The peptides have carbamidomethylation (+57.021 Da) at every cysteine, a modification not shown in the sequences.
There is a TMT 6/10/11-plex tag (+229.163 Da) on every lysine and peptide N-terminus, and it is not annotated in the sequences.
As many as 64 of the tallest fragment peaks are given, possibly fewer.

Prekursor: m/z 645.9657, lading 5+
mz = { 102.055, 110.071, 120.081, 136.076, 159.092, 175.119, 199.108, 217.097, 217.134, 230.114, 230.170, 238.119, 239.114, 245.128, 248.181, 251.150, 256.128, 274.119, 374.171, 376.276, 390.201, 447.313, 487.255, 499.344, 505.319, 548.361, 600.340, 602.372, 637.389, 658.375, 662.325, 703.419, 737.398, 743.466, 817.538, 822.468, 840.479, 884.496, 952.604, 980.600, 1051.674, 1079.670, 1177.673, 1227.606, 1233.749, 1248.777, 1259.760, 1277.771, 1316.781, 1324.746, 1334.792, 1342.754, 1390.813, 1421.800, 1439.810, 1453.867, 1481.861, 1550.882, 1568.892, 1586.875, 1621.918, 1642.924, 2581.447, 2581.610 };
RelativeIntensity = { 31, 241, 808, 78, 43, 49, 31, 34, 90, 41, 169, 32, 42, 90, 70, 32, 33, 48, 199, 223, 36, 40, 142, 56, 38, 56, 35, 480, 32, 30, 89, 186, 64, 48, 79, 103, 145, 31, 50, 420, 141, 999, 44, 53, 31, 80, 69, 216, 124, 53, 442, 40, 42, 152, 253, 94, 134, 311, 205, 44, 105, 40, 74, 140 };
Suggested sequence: MKVYVPTGFSAFPFELLHTPEK
Posterior probability: 0.99
Monoisotopic mass: 3224.7917 Da
Cleavages seen: 15 of 21
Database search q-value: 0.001
Precursor neutral mass: 3224.792 Da
Residues the ladder does not order: M1-V3, P6-T7, F14-L17
What each peak is: 102.055 is imm. E | 110.071 is imm. H | 120.081 is imm. F | 136.076 is imm. Y | 199.108 is PT internal | 217.134 is FP-CO internal | 230.170 is intact tag | 238.119 is PTG-H2O internal | 239.114 is HT internal | 245.128 is FP internal | 251.150 is LH internal | 256.128 is PTG internal | 374.171 is PFE internal | 376.276 is y1 | 390.201 is FEL internal | 487.255 is PFEL internal | 505.319 is y2 | 600.340 is PFELL internal | 602.372 is y3 | 703.419 is y4 | 737.398 is PFELLH internal | 817.538 is b3 | 822.468 is y5-H2O | 840.479 is y5 | 952.604 is a4 | 980.600 is b4 | 1051.674 is a5 | 1079.670 is b5 | 1177.673 is y8-H2O | 1259.760 is b7-H2O | 1277.771 is b7 | 1316.781 is b8-H2O | 1324.746 is y9-H2O | 1334.792 is b8 | 1342.754 is y9 | 1421.800 is y10-H2O | 1439.810 is y10 | 1453.867 is a9 | 1481.861 is b9 | 1550.882 is b10-H2O | 1568.892 is b10 | 1586.875 is y11 | 1621.918 is b11-H2O

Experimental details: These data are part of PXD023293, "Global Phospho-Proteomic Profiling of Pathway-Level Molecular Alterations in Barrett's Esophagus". Organism: Homo sapiens. Conditions of this sample: material: esophageal biopsy; multiplexed: Barrett's esophagus, paired adjacent normal and non-Barrett's control biopsies. The sample was digested using trypsin. Acquisition was done on Q Exactive HF-X. Fragment m/z values are singly charged equivalents where a charge could be assigned, and as recorded otherwise.